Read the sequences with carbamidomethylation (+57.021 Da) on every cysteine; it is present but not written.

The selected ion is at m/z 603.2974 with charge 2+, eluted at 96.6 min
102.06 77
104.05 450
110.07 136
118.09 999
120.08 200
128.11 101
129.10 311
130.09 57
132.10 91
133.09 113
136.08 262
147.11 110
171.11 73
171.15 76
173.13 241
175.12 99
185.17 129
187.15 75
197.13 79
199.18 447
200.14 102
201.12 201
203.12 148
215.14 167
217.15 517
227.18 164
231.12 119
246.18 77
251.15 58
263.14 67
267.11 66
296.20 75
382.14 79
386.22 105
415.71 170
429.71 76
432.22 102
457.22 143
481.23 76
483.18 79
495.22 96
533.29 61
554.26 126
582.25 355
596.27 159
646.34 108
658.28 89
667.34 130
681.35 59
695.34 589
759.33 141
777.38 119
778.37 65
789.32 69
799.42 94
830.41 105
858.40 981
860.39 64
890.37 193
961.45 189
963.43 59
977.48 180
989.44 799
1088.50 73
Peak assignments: 102.06 [imm. E], 104.05 [imm. M], 110.07 [imm. H], 118.09 [y1], 136.08 [imm. Y], 173.13 [a2], 201.12 [b2], 203.12 [internal-MV-CO], 217.15 [y2], 231.12 [internal-MV], 251.15 [internal-HI], 382.14 [internal-DEH], 429.71 [b7++], 483.18 [internal-TDEH], 495.22 [b8++], 554.26 [a5], 582.25 [b5], 667.34 [a6], 695.34 [b6], 830.41 [a7], 858.40 [b7], 961.45 [a8], 989.44 [b8]
Best candidate: VTDEHIYMVV
Reliability: 99%
Error: +0.4 ppm | Bonds covered: 6 of 9 | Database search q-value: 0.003 | Protein: Aminomethyltransferase, mitochondrial (AXG93_1474s1190, A0A176WBQ4) | Specificity: one end was not made by the enzyme | Residues whose order the peaks leave open: V1-T2, D3-H5

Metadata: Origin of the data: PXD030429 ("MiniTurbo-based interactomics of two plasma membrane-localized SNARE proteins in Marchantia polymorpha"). In terms of species, the sample is from Marchantia polymorpha. Peptides were generated by digestion with trypsin. Spectra from Q Exactive, fragmentation method HCD.